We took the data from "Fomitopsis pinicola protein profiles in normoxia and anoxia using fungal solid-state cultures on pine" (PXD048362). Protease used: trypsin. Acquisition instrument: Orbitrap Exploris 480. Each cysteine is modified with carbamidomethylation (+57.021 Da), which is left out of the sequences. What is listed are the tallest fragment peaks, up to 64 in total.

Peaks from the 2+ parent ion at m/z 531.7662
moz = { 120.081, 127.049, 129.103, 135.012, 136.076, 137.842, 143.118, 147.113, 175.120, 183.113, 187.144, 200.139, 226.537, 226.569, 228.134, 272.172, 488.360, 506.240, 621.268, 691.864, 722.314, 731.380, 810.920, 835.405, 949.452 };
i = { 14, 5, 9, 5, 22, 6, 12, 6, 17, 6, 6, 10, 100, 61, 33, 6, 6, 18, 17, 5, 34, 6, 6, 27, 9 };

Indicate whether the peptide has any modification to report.
Nope.

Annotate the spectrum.
y1 +R (175.120); y4 +AME (506.240); y5 +D (621.268); y6 +T (722.314); y7 +I (835.405); y8 +N (949.452); b2 +LN (228.134); a2 (200.139)

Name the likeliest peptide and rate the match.
LNITDAMER (confident, 99%)

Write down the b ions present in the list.
b2.